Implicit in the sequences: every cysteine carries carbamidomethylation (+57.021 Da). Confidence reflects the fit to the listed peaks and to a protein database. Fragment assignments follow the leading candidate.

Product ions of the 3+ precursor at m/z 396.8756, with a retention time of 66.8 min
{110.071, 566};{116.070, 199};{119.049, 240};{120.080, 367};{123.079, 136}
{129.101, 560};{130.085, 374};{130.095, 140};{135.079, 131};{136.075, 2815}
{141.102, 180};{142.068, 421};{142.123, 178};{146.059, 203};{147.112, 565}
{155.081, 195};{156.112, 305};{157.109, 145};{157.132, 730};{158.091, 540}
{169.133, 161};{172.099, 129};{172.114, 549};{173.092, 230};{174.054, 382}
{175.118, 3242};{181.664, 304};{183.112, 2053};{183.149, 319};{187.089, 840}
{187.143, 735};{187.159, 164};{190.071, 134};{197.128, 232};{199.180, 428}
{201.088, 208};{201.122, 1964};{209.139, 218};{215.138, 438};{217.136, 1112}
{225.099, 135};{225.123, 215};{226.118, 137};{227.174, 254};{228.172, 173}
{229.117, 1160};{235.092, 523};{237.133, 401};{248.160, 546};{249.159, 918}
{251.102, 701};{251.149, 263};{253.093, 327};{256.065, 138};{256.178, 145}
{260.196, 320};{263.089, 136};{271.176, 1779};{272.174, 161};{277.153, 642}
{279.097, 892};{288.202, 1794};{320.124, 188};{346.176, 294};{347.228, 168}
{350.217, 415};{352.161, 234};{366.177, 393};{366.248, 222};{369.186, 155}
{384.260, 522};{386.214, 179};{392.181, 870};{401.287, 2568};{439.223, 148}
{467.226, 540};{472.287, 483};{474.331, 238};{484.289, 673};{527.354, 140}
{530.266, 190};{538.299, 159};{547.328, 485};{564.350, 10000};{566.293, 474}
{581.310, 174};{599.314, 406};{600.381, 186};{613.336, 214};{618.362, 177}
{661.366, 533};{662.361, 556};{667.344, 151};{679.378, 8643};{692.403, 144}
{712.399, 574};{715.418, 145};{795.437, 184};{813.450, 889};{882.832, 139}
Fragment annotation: y1 +K = 147.112, y2 +T = 248.160, y3 +V = 347.228, y4 +H = 484.289, y5 +D = 599.314, y6 +L = 712.399, y7 +T = 813.450, b2 +MM = 263.089, y1-H2O = 129.101, y1-NH3 = 130.085, y2-NH3 2+ = 116.070, y5-H2O = 581.310, y7-H2O = 795.437, a2 = 235.092, imm. H = 110.071
Putative IDs:
  MMITLDHVTK (prob. 0.90)
Mods: none | Chemical formula: C51H89N13O15S2 | Calculated monoisotopic mass: 1187.6043 Da | Mass error: +0.6 ppm | Bonds covered: 8 of 9 | Neutral mass: 1187.605 Da

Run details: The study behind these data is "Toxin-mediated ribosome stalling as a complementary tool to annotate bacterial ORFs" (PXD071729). The sample derives from Mycobacterium tuberculosis H37Rv. Protease for the digest: trypsin. Run on Orbitrap Eclipse.